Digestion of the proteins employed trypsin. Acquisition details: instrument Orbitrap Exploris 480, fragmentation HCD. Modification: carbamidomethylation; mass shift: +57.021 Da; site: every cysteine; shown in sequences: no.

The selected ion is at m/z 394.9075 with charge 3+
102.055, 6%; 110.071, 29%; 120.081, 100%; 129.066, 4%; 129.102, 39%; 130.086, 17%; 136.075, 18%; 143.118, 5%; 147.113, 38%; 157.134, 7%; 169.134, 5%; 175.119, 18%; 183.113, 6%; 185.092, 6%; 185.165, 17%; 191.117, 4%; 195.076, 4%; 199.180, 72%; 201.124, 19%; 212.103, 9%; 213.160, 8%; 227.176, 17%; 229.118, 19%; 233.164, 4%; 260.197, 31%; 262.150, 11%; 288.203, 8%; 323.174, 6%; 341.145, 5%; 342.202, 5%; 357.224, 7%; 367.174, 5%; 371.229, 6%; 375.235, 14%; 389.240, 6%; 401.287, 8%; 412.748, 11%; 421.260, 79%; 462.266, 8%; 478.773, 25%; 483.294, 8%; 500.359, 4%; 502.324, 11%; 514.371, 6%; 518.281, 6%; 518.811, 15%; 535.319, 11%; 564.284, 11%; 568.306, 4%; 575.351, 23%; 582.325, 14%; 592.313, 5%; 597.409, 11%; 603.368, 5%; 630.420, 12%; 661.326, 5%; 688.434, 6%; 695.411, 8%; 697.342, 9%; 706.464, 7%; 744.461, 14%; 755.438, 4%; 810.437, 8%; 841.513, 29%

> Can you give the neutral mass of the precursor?
1181.701 Da, which is the difference m/z − 1.00728 multiplied by 3.

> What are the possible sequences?
LLDPNKLEIK
Assignment confidence: 0.99

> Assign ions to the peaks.
- 147.113: y1
- 260.197: y2
- 389.240: y3
- 502.324: y4
- 630.420: y5
- 744.461: y6
- 841.513: y7
- 421.260: y7 2+
- 478.773: y8 2+
- 535.319: y9 2+
- 227.176: b2
- 342.202: b3
- 462.266: b8 2+
- 518.811: b9 2+
- 129.102: y1-H2O
- 130.086: y1-NH3
- 371.229: y3-H2O
- 412.748: y7-NH3 2+
- 199.180: a2
- 201.124: LD-CO internal
- 212.103: PN internal
- 229.118: LD internal
- 582.325: PNKLE internal
- 695.411: PNKLEI internal
- 102.055: imm E